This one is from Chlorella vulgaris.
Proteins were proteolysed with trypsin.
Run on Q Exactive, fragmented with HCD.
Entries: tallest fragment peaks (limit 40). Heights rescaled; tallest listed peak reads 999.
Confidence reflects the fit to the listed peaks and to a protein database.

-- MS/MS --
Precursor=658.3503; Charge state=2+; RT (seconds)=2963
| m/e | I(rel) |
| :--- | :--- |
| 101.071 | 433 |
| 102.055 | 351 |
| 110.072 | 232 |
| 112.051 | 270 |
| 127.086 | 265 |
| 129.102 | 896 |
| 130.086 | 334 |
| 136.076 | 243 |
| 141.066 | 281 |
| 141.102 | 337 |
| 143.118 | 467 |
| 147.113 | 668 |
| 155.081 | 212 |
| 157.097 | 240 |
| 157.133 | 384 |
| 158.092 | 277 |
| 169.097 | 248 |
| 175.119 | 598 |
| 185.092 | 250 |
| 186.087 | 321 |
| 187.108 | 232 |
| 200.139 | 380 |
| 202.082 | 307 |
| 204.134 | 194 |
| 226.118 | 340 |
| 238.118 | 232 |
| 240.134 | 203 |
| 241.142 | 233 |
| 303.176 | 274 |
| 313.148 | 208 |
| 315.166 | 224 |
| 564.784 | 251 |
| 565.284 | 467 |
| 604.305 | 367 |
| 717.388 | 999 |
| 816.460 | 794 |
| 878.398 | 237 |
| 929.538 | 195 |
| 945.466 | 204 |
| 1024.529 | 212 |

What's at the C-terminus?
R = arginine.

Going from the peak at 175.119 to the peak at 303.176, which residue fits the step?
The gap is 128.057, which matches glutamine (Q), residue mass 128.059.

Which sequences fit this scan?
ANSNLVLTAEQR, probability 99%

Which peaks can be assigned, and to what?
[(101.071, "Q immonium"), (102.055, "E immonium"), (158.092, "a2"), (175.119, "y1"), (186.087, "b2"), (303.176, "y2"), (315.166, "SNL internal"), (604.305, "y5"), (717.388, "y6"), (816.460, "y7"), (929.538, "y8")]

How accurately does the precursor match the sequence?
theoretical_mz=658.3519; error=-2.4 ppm.

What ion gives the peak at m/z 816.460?
m/z 816.460 is assigned as y7, that is, the last 7 residues (VLTAEQR), charge 1+.